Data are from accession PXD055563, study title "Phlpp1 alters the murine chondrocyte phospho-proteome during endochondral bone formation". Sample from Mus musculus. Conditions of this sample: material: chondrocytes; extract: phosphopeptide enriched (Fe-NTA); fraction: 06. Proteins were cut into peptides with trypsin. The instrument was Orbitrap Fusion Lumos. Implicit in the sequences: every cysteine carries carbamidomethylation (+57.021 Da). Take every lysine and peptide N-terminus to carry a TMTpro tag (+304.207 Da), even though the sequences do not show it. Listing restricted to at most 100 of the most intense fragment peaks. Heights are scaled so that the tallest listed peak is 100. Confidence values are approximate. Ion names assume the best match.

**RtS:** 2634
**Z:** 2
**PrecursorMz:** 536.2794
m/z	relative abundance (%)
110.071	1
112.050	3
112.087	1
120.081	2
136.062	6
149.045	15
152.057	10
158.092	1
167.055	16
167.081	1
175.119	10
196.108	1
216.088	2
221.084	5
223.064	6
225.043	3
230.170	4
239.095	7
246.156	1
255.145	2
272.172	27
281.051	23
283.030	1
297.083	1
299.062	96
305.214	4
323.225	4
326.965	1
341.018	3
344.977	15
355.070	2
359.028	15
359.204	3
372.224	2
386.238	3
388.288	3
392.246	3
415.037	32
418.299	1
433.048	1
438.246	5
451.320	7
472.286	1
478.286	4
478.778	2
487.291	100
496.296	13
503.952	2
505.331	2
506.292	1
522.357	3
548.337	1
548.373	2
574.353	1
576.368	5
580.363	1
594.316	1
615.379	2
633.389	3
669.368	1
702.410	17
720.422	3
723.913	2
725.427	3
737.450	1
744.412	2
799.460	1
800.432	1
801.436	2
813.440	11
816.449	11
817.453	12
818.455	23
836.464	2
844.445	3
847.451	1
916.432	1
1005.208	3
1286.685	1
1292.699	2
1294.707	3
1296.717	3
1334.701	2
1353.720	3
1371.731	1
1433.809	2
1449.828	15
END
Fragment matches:
m/z 175.119: y1
m/z 272.172: y2
m/z 392.246: b1
m/z 505.331: b2
m/z 576.368: b3
m/z 633.389: b4
m/z 158.092: y1-NH3
m/z 255.145: y2-NH3
m/z 615.379: b4-H2O
m/z 702.410: b5-H3PO4
m/z 799.460: b6-H3PO4
m/z 548.373: a3
m/z 487.291: parent-H3PO4^2
m/z 112.087: immonium R-NH3
m/z 305.214: tag ion
Best candidate: SLAGS(+79.97)PR
Confidence in the match: very strong, 99%
Modifications: phosphorylation on S5 | Chemical formula: C36[13C]7H76N11[15N]2O16P | Monoisotopic mass: 1070.5446 Da | Explained intensity: 29% | Bonds covered: 6 of 6 | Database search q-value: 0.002 | Protein: B-cell lymphoma 6 protein homolog (Bcl6, P41183) | Taxon: Mus musculus | Residues the ladder does not order: none